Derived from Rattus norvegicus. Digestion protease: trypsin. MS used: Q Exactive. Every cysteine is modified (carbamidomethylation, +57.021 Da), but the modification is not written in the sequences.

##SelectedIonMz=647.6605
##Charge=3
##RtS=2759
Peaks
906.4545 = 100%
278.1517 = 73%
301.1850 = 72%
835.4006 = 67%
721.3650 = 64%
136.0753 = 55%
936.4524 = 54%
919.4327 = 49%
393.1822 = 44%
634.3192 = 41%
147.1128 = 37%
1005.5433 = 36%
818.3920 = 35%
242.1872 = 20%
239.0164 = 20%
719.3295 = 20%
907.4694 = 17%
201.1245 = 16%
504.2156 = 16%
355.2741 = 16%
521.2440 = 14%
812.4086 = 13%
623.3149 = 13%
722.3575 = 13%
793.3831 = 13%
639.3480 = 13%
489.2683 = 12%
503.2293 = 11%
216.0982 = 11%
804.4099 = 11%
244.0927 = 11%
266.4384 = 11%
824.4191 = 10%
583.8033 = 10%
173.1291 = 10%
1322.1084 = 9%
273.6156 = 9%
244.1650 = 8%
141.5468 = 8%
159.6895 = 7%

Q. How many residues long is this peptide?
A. The peptide is 17 residues long.

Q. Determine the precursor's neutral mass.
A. 1939.960 Da, the result of (m/z minus 1.00728) times 3.

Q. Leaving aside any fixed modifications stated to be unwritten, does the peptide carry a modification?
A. No modification to report.

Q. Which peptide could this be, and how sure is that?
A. LKLSYEGDVTNSLQDMK - very strong, 99%

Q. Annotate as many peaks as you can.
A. {"immonium Y": 136.0753, "y1": 147.1128, "LS-CO internal": 173.1291, "LS internal": 201.1245, "TN internal": 216.0982, "b2": 242.1872, "QD internal": 244.0927, "y2": 278.1517, "b3": 355.2741, "y3": 393.1822, "y4-H2O": 503.2293, "y4-NH3": 504.2156, "y4": 521.2440, "y5": 634.3192, "y6": 721.3650, "y7": 835.4006, "b8": 906.4545, "y8-NH3": 919.4327, "y8": 936.4524, "b9": 1005.5433}

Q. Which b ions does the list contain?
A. b2, b3, b8 and b9.

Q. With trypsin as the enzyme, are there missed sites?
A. 1: after K2.

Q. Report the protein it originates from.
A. Alpha-2 antiplasmin (Serpinf1, Q68G45), residues 317 to 333.